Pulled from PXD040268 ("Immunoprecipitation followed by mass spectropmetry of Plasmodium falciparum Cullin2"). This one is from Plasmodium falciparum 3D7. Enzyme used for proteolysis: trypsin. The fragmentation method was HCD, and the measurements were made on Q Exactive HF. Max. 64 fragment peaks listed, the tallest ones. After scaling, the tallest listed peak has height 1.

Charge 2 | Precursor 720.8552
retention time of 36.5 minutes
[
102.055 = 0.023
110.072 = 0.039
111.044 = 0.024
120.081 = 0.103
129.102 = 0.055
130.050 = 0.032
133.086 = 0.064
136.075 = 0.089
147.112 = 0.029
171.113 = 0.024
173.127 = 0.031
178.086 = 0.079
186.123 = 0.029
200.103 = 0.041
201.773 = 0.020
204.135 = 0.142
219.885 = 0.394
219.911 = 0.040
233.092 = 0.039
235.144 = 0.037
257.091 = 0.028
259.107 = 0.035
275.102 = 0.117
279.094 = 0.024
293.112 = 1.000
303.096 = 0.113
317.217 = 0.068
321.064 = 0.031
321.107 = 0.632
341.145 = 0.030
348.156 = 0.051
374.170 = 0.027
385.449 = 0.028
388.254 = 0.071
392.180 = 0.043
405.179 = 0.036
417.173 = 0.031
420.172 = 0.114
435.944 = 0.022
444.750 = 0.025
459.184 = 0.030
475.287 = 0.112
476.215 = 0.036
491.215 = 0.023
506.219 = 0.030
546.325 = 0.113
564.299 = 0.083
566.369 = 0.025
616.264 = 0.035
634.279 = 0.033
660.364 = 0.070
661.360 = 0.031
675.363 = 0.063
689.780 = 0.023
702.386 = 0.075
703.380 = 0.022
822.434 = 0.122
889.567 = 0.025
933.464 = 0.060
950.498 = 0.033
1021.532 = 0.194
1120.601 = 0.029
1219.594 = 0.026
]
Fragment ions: 102.06: imm. E, 120.08: imm. F, 129.10: y(1)-H2O, 130.05: a(1), 136.08: imm. Y, 147.11: y(1), 171.11: VA internal, 186.12: y(2)-H2O, 200.10: AQ internal, 204.14: y(2), 293.11: a(2), 303.10: b(2)-H2O, 317.22: y(3), 321.11: b(2), 348.16: FEA internal, 388.25: y(4), 392.18: a(3), 405.18: QFE internal, 420.17: b(3), 475.29: y(5), 476.22: AQFE internal, 491.22: b(4), 546.33: y(6), 675.36: y(7), 822.43: y(8), 933.46: y(9)-NH3, 950.50: y(9), 1021.53: y(10), 1120.60: y(11)
Possible peptides:
  [+42.0106]-DYVAQFEASALGK | 80%
Neutral mass: 1439.696 Da